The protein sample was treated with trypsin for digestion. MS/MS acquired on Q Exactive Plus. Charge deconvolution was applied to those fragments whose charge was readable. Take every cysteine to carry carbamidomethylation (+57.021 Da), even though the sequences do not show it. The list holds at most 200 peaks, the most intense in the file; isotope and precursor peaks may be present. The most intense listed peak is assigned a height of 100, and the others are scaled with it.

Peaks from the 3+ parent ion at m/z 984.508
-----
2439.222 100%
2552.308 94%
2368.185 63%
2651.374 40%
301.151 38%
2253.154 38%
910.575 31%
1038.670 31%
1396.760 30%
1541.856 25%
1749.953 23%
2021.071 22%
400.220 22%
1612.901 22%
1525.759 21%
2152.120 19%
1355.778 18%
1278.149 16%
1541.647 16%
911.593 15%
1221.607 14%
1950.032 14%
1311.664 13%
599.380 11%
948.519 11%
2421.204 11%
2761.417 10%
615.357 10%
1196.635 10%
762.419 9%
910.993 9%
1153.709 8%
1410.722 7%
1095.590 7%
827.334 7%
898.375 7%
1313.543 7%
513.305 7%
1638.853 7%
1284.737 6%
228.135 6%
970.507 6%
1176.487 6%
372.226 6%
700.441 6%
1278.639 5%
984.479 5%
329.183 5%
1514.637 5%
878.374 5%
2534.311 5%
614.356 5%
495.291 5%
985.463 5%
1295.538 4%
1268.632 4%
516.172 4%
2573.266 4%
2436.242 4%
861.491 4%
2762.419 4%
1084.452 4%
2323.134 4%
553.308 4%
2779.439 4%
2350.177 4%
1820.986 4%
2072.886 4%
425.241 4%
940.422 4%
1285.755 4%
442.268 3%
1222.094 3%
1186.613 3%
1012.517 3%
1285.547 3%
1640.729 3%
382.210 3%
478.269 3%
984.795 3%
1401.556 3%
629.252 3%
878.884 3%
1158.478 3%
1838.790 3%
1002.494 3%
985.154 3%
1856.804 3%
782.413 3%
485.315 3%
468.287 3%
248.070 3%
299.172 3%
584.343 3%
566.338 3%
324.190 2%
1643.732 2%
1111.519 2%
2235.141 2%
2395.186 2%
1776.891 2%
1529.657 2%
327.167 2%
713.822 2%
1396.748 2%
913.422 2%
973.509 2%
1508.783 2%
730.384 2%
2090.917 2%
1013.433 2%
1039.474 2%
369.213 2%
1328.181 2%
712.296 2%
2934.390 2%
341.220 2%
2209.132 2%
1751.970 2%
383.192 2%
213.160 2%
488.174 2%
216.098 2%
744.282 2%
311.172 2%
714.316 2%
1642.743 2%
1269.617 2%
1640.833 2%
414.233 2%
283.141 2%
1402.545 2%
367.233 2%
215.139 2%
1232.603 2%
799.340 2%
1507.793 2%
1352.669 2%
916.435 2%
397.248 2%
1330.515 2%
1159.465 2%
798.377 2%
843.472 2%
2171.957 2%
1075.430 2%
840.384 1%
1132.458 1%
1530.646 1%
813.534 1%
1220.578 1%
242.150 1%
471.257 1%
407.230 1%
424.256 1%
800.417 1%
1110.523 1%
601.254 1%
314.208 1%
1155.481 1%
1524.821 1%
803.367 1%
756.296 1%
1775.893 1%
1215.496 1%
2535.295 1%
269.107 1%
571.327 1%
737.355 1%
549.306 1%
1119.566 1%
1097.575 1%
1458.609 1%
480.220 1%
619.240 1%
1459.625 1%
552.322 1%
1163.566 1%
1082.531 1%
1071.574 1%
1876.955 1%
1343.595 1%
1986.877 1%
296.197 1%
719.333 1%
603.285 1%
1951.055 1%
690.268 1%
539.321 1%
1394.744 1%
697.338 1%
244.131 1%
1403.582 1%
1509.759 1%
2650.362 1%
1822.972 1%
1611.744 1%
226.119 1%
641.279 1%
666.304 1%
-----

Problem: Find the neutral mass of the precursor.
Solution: That works out to 2950.502 Da: (m/z − 1.00728) × 3.

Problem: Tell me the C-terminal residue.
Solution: R = arginine.

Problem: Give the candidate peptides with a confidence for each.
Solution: TAQVLADTMAEAHAWAMDKPITPTLIR 0.99

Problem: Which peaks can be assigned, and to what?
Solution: 213.160 = int. VL | 215.139 = int. IT | 228.135 = int. QV | 244.131 = int. DK | 283.141 = b3-H2O | 299.172 = int. AQV | 301.151 = b3 | 341.220 = int. QVL | 372.226 = a4 | 382.210 = b4-H2O | 383.192 = b4-NH3 | 400.220 = b4 | 495.291 = b5-H2O | 513.305 = b5 | 566.338 = b6-H2O | 584.343 = b6 | 700.441 = y6 | 762.419 = y13-H2O(2+) | 782.413 = b8-H2O | 800.417 = b8 | 910.575 = y8 | 910.993 = y16(2+) | 1002.494 = b10 | 1038.670 = y9 | 1284.737 = y11 | 1355.778 = y12 | 1524.821 = y13-NH3 | 1541.856 = y13 | 1612.901 = y14 | 1749.953 = y15 | 1820.986 = y16 | 1950.032 = y17 | 2021.071 = y18 | 2152.120 = y19 | 2235.141 = y20-H2O | 2253.154 = y20 | 2350.177 = y21-H2O | 2368.185 = y21 | 2421.204 = y22-H2O | 2439.222 = y22 | 2534.311 = y23-H2O | 2535.295 = y23-H2O iso1 | 2552.308 = y23 | 2651.374 = y24 | 2761.417 = y25-H2O | 2762.419 = y25-H2O iso1 | 2779.439 = y25

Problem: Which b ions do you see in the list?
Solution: b3, b4, b5, b6, b8 and b10.

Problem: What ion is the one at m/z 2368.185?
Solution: m/z 2368.185 represents y21, namely the last 21 residues (DTMAEAHAWAMDKPITPTLIR), charge 1+.

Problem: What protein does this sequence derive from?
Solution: Phage tail sheath protein (HWQ14_08380, A0A7H8UCX9), residues 295 to 321; the same sequence is also encoded elsewhere (other genes: 3).